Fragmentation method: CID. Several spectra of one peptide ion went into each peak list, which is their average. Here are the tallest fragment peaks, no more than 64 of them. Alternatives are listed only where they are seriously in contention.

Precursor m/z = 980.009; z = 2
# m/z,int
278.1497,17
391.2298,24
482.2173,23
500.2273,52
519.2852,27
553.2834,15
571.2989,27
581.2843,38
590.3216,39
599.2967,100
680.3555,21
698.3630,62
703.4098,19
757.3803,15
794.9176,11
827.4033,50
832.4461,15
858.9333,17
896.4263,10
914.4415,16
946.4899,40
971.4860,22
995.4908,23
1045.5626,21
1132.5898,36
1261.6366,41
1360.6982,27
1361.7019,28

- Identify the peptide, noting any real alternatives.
  EIEQVVESVNELAQIMK
Match confidence: near certain, 99%

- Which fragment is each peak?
  278.1497 y2; 391.2298 y3; 519.2852 y4; 590.3216 y5; 703.4098 y6; 832.4461 y7; 946.4899 y8; 1045.5626 y9; 1132.5898 y10; 1261.6366 y11; 1360.6982 y12; 858.9333 y15^2; 500.2273 b4; 599.2967 b5; 698.3630 b6; 827.4033 b7; 914.4415 b8; 482.2173 b4-H2O; 581.2843 b5-H2O; 680.3555 b6-H2O; 896.4263 b8-H2O; 995.4908 b9-H2O; 571.2989 a5; 971.4860 prec-NH3^2; 1361.7019 y12 M+1

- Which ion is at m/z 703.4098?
  That peak, m/z 703.4098, is y6: the last 6 residues (LAQIMK), charge 1+.

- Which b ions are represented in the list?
  b4, b5, b6, b7 and b8.

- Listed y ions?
  y2, y3, y4, y5, y6, y7, y8, y9, y10, y11, y12 and y15.